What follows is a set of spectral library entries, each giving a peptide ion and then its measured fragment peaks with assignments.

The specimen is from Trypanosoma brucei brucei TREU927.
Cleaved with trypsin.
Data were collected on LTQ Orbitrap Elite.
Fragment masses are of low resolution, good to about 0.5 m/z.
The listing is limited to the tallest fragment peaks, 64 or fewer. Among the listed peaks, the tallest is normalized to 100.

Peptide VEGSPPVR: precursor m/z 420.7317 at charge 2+
135.97	9	?
175.10	9	y1
183.12	3	?
201.13	33	a2
207.07	25	?
208.16	3	?
211.17	4	b2-H2O
229.08	57	b2
235.07	24	?
236.13	4	?
286.14	4	b3
305.22	3	?
313.29	5	?
345.36	6	?
347.03	6	?
350.13	13	?
355.05	15	?
361.19	18	?
362.18	10	?
362.93	3	?
371.13	12	y3 or y7²⁺
373.17	28	b4
381.22	3	?
382.24	4	?
383.98	4	?
385.15	10	?
388.25	4	?
389.51	3	?
390.28	5	?
391.26	17	?
393.22	4	?
394.50	4	?
398.48	6	?
402.52	11	?
403.39	11	?
404.49	5	?
405.57	13	?
406.30	4	?
408.30	6	?
408.92	3	?
411.05	36	?
411.79	87	precursor-H2O²⁺
412.69	4	?
414.14	16	?
449.29	13	?
450.34	4	?
468.30	48	y4
469.33	10	y4 isotope
479.37	3	?
490.21	12	?
491.31	5	?
498.03	4	?
537.46	4	?
555.41	3	y5
572.04	4	?
572.96	5	?
600.37	3	?
605.28	54	?
606.25	12	?
608.43	4	?
612.35	100	y6
613.32	16	y6 isotope
666.42	3	b7
712.34	5	?
Reliability: 99%

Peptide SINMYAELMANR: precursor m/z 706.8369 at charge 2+
289.13	16	y2
304.17	63	?
315.16	27	b3
360.17	89	y3
370.26	21	?
409.16	17	?
445.19	12	?
446.07	26	?
470.30	15	?
474.32	14	?
491.23	76	y4
539.34	19	?
551.72	12	?
581.28	17	a5
583.67	34	?
591.22	15	b5-H2O
592.29	19	b5-NH3
595.11	11	?
602.85	13	?
604.37	45	y5
606.78	50	y10²⁺
609.21	18	b5
632.83	16	?
635.10	21	?
645.58	14	?
648.20	15	?
651.12	11	?
662.37	28	b6-H2O
672.32	11	?
677.62	13	?
680.29	43	b6
684.22	25	?
685.03	23	?
686.25	14	?
689.09	53	?
689.97	41	?
695.61	16	?
697.05	29	?
698.07	29	?
733.49	61	y6
734.29	15	?
743.44	13	?
786.67	19	?
791.40	29	b7-H2O
804.42	100	y7
836.49	15	?
852.63	22	?
866.09	12	?
883.01	11	?
889.01	11	?
904.30	19	?
922.53	32	b8
952.51	11	?
955.35	14	?
967.57	87	y8
968.50	14	y8 isotope
987.20	11	?
1024.57	17	?
1035.49	26	b9-H2O
1053.64	20	?
1098.54	19	y9
1124.56	18	b10
1166.67	12	?
1212.70	27	y10
Reliability: 99%